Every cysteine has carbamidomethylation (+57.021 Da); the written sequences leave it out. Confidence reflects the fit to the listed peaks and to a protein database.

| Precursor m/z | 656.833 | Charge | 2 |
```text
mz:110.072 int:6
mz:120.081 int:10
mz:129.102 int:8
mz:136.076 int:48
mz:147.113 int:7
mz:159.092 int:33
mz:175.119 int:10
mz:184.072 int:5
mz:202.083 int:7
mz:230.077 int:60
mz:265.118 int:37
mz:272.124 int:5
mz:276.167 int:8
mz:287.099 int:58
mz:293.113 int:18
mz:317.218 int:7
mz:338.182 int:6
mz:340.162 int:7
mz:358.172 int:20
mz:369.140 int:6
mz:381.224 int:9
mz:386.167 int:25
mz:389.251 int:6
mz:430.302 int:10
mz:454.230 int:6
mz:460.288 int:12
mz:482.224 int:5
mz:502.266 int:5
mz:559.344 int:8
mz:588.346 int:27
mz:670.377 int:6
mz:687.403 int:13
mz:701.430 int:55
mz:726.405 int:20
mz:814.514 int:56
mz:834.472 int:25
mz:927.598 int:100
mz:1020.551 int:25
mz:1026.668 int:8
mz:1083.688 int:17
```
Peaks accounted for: immonium Y (136.08), a2 (265.12), immonium W (159.09), y7 (834.47), y8 (1020.55), b2 (293.11), y6 (687.40), y4 (430.30), immonium F (120.08), y1-H2O (129.10), y5 (559.34), y1 (147.11), y3 (317.22), y6-NH3 (670.38), y8-NH3(2+) (502.27)
Match: YEWFQELGLK
Match confidence: 99%
Also possible: -
Molecular formula: C64H89N13O17
Monoisotopic mass: 1311.6499 Da
Bond coverage: 7 of 9
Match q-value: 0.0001
Observed mass: 1311.651 Da
Residues the ladder does not order: Y1-E2, G8-L9
Looks chimeric with: NDGVLLLQALTR [z=2] - y1 (175.12), b2 (230.08), y2 (276.17), b3 (287.10), b4 (386.17), y3 (389.25), y4 (460.29), y5 (588.35), y6 (701.43), y7 (814.51), y8 (927.60), y9 (1026.67), y10 (1083.69)

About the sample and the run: The analysed material came from Mus musculus. Sample conditions: strain: T. gondii ME49 expressing GFP and luciferase; material: bone marrow-derived dendritic cells; treatment: Toxoplasma gondii infection; time: 2 h post-infection. Protease used: trypsin. MS2 spectra: HCD, acquired on Q Exactive HF.